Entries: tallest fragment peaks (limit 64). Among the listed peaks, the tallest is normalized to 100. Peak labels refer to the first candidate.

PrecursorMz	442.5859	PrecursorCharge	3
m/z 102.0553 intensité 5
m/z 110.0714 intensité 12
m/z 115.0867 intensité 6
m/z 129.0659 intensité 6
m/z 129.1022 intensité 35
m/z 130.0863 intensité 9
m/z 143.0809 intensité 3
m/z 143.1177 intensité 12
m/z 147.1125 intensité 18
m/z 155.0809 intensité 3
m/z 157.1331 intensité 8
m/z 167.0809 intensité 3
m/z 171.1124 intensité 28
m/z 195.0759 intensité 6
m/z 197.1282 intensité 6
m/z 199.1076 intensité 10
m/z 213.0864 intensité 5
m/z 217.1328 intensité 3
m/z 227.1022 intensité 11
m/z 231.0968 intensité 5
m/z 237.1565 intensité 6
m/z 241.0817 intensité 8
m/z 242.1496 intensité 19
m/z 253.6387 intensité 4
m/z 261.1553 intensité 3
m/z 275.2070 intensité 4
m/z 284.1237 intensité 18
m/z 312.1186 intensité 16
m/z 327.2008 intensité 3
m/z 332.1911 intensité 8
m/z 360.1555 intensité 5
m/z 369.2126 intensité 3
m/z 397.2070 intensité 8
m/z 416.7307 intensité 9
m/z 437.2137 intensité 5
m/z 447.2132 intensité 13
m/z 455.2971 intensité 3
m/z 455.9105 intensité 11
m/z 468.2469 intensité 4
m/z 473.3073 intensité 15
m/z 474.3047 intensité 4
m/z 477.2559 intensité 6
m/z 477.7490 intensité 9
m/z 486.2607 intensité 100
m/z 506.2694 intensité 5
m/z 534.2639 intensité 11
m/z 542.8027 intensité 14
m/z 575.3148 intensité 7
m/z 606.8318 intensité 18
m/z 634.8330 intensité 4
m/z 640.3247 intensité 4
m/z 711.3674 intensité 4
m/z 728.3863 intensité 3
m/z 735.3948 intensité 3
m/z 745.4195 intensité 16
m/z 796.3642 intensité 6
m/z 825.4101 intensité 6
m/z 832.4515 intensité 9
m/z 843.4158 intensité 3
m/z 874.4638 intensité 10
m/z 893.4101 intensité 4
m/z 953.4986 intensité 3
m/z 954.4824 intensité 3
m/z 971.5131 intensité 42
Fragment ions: y(9)++ = 486.26 | y(9) = 971.51 | y(1)-H2O = 129.10 | b(2) = 171.11 | b(3) = 242.15 | y(1) = 147.11 | internal-PEG = 284.12 | y(12)++ = 606.83 | y(7) = 745.42 | y(10)++ = 542.80 | a(2) = 143.12 | internal-PE = 227.10 | y(8) = 874.46 | internal-PE-CO = 199.11 | y(1)-NH3 = 130.09 | y(9)-NH3++ = 477.75 | y(3) = 332.19 | internal-LPEG = 397.21 | y(5) = 575.31 | internal-GA = 129.07 | y(9)-H2O++ = 477.26 | Imm-E = 102.06 | internal-PEGLKD = 640.32 | y(9)-NH3 = 954.48 | y(2) = 261.16 | y(7)-NH3 = 728.39 | y(9)-H2O = 953.50
Interpretation: LGALPEGLKDANK (99%)
Calculated mass: 1324.7351 Da
Cleavages seen: 10 of 12
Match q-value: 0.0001
Species: Marchantia polymorpha
Stretches of unproven order: G7-L8, K9-D10

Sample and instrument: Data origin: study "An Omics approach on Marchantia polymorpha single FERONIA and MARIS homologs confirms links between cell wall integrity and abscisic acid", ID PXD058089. Sample organism: Marchantia polymorpha. Sample conditions: run type: fraction series; material: thallus with rhizoids; pooled conditions: Tak-1, Tak-2, Mpfer-1, Mpmri-1; extract: strong cation exchange fractionation; fraction: SCX fraction 7. Digestion was done with trypsin. Setup: Q Exactive Plus, HCD.